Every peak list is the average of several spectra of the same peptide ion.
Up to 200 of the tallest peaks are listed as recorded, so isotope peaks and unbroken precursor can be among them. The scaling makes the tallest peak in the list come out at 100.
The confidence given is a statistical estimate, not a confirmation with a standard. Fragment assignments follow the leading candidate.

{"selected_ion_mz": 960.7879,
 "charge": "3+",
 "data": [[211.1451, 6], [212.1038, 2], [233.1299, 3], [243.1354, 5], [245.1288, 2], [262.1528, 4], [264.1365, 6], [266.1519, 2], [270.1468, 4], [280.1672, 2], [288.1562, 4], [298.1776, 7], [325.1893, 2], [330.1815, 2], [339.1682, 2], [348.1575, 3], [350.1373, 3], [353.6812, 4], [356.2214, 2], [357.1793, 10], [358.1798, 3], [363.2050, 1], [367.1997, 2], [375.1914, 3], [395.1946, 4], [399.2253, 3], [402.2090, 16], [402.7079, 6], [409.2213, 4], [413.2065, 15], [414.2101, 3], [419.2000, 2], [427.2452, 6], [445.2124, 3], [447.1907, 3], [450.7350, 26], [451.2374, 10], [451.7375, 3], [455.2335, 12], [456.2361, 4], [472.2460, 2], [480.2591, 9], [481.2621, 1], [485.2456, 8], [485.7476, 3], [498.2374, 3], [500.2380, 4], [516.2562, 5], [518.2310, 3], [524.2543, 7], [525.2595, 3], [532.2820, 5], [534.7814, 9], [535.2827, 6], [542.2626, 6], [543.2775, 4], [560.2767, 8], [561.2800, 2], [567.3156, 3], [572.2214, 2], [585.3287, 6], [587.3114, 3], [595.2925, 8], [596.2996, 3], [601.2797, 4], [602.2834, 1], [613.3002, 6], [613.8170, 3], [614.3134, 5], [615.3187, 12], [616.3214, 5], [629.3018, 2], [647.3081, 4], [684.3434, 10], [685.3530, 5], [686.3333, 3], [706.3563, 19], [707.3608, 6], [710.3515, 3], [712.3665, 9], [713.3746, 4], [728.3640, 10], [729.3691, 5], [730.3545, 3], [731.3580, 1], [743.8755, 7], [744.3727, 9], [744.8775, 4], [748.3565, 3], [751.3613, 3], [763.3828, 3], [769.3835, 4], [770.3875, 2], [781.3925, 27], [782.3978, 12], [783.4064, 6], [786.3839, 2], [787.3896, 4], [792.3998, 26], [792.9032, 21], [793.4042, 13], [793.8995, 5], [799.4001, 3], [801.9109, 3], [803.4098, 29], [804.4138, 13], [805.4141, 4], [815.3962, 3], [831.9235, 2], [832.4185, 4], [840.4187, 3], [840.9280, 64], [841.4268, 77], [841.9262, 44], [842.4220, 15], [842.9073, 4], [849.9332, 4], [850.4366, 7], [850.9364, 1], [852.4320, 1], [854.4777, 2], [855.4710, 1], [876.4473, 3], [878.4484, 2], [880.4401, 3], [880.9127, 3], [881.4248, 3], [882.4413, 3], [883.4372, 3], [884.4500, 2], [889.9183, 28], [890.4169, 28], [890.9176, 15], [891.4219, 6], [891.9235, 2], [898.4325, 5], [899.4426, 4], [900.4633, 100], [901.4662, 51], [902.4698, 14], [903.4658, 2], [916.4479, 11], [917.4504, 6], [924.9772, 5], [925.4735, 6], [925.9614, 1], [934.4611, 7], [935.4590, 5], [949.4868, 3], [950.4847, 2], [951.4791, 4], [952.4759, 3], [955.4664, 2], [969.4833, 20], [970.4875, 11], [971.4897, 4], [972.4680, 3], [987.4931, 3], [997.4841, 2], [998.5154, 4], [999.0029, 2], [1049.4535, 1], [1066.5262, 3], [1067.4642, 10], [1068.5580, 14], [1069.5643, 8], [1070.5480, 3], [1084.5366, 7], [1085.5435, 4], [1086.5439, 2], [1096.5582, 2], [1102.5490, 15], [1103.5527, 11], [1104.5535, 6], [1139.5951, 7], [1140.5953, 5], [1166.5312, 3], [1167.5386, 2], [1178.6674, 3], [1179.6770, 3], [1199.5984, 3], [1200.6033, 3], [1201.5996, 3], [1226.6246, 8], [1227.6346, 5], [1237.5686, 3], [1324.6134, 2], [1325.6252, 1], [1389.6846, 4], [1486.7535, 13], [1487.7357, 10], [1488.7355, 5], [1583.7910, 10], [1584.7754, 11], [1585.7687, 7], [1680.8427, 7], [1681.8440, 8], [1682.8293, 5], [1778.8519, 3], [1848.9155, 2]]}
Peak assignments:
mz,ion
900.46,y8+
841.43,y16-H3PO4++ 13C
840.93,y16-H3PO4++
901.47,y8+ 13C
841.93,y16-H3PO4++ 13C2
803.41,y7+
889.92,y16++
890.42,y16++ 13C
450.74,y8++
792.40,y15-H3PO4++
792.90,y15-H3PO4++ 13C
969.48,y9-H3PO4+
706.36,y6+
402.21,y7++
413.21,int(PISD)
890.92,y16++ 13C2
842.42,y16-H3PO4++ 13C3
1102.55,b11+
902.47,y8+ 13C2
1068.56,y10-H3PO4+
1486.75,y14-H3PO4+
793.40,y15-H3PO4++ 13C2
804.41,y7+ 13C
455.23,int(PPPY)
615.32,int(PPYSAV)
1103.55,b11+ 13C
916.45,b9-H2O+
970.49,y9-H3PO4+ 13C
1584.78,y15-H3PO4+ 13C
1067.46,y9+
451.24,y8++ 13C
357.18,b4-H2O+
1487.74,y14-H3PO4+ 13C
1583.79,y15-H3PO4+
534.78,y10-H3PO4++
480.26,y4+
744.37,y14-H3PO4++ 13C
1226.62,y12-H3PO4+
1681.84,y16-H3PO4+ 13C
560.28,int(PISDF)
485.25,y9-H3PO4++
1069.56,y10-H3PO4+ 13C
934.46,b9+
1680.84,y16-H3PO4+
298.18,int(SPI)
1139.60,y11-H3PO4+
1585.77,y15-H3PO4+ 13C2
1084.54,b11-H2O+
743.88,y14-H3PO4++
707.36,y6+ 13C
613.30,int(PPPYSA)
917.45,b9-H2O+ 13C
535.28,y10-H3PO4++ 13C
891.42,y16++ 13C3
925.47,y18-H3PO4++ 13C
211.15,int(PI)
402.71,y7++ 13C
542.26,int(PPPYS)
1104.55,b11+ 13C2
585.33,b6+
516.26,int(PPYSA)
1682.83,y16-H3PO4+ 13C2
1488.74,y14-H3PO4+ 13C2
924.98,y18-H3PO4++
1227.63,y12-H3PO4+ 13C
935.46,b9+ 13C
1140.60,y11-H3PO4+ 13C
793.90,y15-H3PO4++ 13C3
616.32,int(PPYSAV) 13C
614.31,int(PPPYSA) 13C
1085.54,b11-H2O+ 13C
409.22,y3+
1389.68,y13-H3PO4+
787.39,b8+
998.52,y19-H3PO4++
288.16,b3+
769.38,b8-H2O+
805.41,y7+ 13C2
270.15,b3-H2O+
456.24,int(PPPY) 13C
262.15,y2+
744.88,y14-H3PO4++ 13C2
353.68,y6++
971.49,y9-H3PO4+ 13C2
395.19,int(PPEA)
567.32,b6-H2O+
358.18,int(PPY)
375.19,b4+
414.21,int(PISD) 13C
880.91,y16-H2O++
1237.57,y11+
1201.60,b12+ 13C2
613.82,y12-H3PO4++
881.42,y16-H2O++ 13C
485.75,y9-H3PO4++ 13C
447.19,int(SDFP)
883.44,y8-NH3+
876.45,y17-H3PO4++
1166.53,y10+
445.21,int(PPYS)
350.14,int(SDF)
1200.60,b12+ 13C
1199.60,b12+
451.74,y8++ 13C2
399.23,int(TSPI)
348.16,int(PYS)
419.20,int(PYSA)
999.00,y19-H3PO4++ 13C
561.28,int(PISDF) 13C
280.17,int(SPI-H2O)
786.38,y7-NH3+
770.39,b8-H2O+ 13C
629.30,int(PPEAFS)
266.15,int(PAP)
245.13,y2-NH3+
472.25,b5+
884.45,y8-NH3+ 13C
903.47,y8+ 13C3
1086.54,b11-H2O+ 13C2
1167.54,y10+ 13C
1324.61,y12+
481.26,y4+ 13C
1325.63,y12+ 13C
925.96,y18-H3PO4++ 13C2
363.21,int(PAPP)
1049.45,y9-H2O+
Leading candidate: SVTSPISDFPAPPPYSAVS(ph)PPPEAFSR (prob. 99%)
PTMs: phosphorylation on S19; Elemental formula: C129H191N30O43P; Matched intensity: 80%; Bonds covered: 18 of 26; Protein: Synaptopodin-2 (Synpo2, Q91YE8); Residues: 600-626; Taxon: Mus musculus; Order not shown by the fragments: S1-T3, S7-D8, P10-A11, P13-Y15, P22-E23, S26-R27

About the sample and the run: Taxonomy: Mus musculus. Dissociation method: HCD.